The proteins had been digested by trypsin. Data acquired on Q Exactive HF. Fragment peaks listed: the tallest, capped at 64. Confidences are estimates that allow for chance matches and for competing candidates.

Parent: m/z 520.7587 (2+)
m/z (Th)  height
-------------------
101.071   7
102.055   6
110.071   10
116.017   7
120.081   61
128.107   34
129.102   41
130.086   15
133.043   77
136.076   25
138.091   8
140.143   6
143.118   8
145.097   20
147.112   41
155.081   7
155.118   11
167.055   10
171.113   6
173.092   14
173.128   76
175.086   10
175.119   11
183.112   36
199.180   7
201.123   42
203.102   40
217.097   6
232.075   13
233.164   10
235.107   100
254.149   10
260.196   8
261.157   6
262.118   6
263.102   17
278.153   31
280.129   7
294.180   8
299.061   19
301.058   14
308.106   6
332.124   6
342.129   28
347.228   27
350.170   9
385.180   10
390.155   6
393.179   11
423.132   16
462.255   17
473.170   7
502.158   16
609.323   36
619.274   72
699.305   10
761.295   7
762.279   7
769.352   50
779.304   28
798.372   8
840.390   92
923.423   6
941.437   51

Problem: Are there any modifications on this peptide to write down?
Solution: Yes, the following: carbamidomethylation on C4.

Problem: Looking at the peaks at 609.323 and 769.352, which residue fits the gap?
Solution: The two peaks differ by 160.029; this matches cysteine (C) with carbamidomethylation, residue mass 160.031.

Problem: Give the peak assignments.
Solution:
147.112: y1 +K
260.196: y2 +L
347.228: y3 +S
462.255: y4 +D
609.323: y5 +F
769.352: y6 +C(cam)
385.180: y6^2
840.390: y7 +A
941.437: y8 +T
201.123: b2 +VT
129.102: y1-H2O
130.086: y1-NH3
923.423: y8-H2O
183.112: b2-H2O
254.149: b3-H2O
173.128: a2
145.097: int(TA-CO)
155.081: int(TA-H2O)
173.092: int(TA)
232.075: int(AC(cam))
308.106: int(C(cam)F)
120.081: Imm-F
133.043: Imm-C(cam)

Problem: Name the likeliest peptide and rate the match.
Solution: VTAC(cam)FDSLK - almost certain, 99%
Another precursor seems to contribute: DFC(cam)PEDMK/2 at m/z 521.21, with b2 263.102, y2 278.153, y3 393.179, b3 423.132, y5 619.274, y6 779.304